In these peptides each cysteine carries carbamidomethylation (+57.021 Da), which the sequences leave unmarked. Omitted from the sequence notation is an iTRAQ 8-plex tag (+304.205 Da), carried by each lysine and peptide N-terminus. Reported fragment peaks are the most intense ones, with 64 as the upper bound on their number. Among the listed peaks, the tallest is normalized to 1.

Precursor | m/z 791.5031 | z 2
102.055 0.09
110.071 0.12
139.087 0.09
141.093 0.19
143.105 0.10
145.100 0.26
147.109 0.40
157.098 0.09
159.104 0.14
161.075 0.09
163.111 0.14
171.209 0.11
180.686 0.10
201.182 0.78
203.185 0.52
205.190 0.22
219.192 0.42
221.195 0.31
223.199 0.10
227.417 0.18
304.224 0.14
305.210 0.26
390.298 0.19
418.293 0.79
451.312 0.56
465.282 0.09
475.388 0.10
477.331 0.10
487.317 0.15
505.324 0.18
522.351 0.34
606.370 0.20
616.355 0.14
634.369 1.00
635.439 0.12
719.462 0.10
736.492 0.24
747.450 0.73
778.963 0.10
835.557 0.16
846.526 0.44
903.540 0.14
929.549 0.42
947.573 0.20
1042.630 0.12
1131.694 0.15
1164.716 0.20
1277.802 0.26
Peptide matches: {"LSEIVTLAK": 0.99}
Elemental formula: C58[13C]14H128N16[15N]2O20 | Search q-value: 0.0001 | Protein match: Succinate--CoA ligase [ADP-forming] subunit beta, mitochondrial (SUCLA2, A0A8C2Y366) | Organism: Capra hircus | Observed mass: 1580.992 Da | Order not shown by the fragments: none
Interpreted peaks:
634.37  b3
418.29  b1
747.45  b4
451.31  y1
846.53  b5
929.55  b6-H2O
522.35  y2
305.21  intact tag
736.49  y4
606.37  a3
947.57  b6
1164.72  y8
390.30  a1
505.32  b2
835.56  y5
1131.69  b8
487.32  b2-H2O
616.36  b3-H2O
1042.63  b7-H2O
635.44  y3
719.46  y4-NH3
477.33  a2
102.06  imm(E)

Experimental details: Sample from Capra hircus. Experimental condition: strain: Anhui white goat; material: ovary; itraq mix: prepubertal and pubertal ovaries. Proteins were proteolysed with trypsin. Acquisition instrument: Q Exactive HF.